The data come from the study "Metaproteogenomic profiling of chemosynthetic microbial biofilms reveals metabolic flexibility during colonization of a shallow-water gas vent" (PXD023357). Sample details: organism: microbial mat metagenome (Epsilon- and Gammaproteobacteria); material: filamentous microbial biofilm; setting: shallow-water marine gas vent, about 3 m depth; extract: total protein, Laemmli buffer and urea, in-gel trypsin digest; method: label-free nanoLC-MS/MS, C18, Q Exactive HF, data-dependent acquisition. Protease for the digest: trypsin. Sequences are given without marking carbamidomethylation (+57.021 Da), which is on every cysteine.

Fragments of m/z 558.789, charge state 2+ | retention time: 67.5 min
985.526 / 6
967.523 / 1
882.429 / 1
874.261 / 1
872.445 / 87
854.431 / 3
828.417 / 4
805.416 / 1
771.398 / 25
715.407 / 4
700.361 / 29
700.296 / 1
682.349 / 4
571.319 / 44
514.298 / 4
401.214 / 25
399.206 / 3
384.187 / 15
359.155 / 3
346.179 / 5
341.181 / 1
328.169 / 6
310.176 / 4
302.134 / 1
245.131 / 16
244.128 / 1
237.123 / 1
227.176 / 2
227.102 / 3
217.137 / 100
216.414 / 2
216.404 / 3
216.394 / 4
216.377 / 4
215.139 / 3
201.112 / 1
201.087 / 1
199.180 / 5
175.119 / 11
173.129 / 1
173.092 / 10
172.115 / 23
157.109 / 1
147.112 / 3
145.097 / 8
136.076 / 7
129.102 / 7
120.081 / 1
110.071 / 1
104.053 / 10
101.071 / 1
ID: MITAEGIPER
Confidence in the match: 0.99
Calculated monoisotopic mass: 1115.5645 Da; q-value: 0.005; Residues whose order the peaks leave open: P8-E9
Annotated peaks: imm. M 104.05 | internal TA-CO 145.10 | y1-H2O 157.11 | internal TA 173.09 | y1 175.12 | internal AE 201.09 | internal IT 215.14 | a2 217.14 | internal PE 227.10 | b2 245.13 | internal TAE 302.13 | b3-H2O 328.17 | b3 346.18 | internal TAEG 359.16 | y3-NH3 384.19 | b4-H2O 399.21 | y3 401.21 | y4 514.30 | y5 571.32 | y6-H2O 682.35 | y6 700.36 | y7 771.40 | y8-H2O 854.43 | y8 872.45 | y9-H2O 967.52 | y9 985.53